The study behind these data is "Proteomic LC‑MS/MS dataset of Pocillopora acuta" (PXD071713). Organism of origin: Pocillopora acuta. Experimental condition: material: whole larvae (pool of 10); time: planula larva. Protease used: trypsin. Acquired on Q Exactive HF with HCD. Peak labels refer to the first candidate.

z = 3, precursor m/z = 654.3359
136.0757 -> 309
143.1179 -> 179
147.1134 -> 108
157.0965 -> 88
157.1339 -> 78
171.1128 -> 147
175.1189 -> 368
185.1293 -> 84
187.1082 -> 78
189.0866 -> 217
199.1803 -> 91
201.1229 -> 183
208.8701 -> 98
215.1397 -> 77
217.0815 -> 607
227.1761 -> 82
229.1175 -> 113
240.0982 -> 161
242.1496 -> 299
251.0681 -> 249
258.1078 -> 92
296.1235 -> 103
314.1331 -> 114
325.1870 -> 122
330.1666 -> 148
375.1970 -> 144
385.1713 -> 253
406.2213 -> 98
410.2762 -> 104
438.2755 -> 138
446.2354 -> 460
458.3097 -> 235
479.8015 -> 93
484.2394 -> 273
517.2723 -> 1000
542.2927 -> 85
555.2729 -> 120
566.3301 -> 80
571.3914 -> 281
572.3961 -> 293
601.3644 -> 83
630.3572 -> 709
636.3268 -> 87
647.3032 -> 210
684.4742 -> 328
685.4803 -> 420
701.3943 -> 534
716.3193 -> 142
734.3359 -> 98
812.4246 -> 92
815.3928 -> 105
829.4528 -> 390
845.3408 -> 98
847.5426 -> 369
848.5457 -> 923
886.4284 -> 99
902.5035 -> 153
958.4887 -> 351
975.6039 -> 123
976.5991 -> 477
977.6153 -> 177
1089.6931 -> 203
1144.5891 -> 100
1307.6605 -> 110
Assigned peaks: {"imm. Y": 136.0757, "a2": 143.1179, "b2": 171.1128, "y1": 175.1189, "int(PSE-H2O)": 296.1235, "int(PSE)": 314.1331, "y3": 375.1970, "int(APSE)": 385.1713, "y8-H2O²⁺": 406.2213, "y4": 446.2354, "b5": 484.2394, "y5": 517.2723, "b6": 555.2729, "y6": 630.3572, "int(PSEAVY)": 647.3032, "y7": 701.3943, "y8-NH3": 812.4246, "y8": 829.4528, "b9-H2O": 886.4284, "y9": 958.4887, "y11": 1144.5891, "y12": 1307.6605}
Likeliest peptide: VAPSEAVYSVEQAIAAAER
Chance of being right: 99%
Mods: none; Chemical formula: C85H137N23O30; Error: -2.2 ppm; Cleavages seen: 13 of 18; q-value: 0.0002; Protein match: Aspartate carbamoyltransferase (PMEA_00004008, A0AAU9WE67); Position in protein: 543-561; Residues the ladder does not order: V1-A2, P3-E5, S9-V10, A17-E18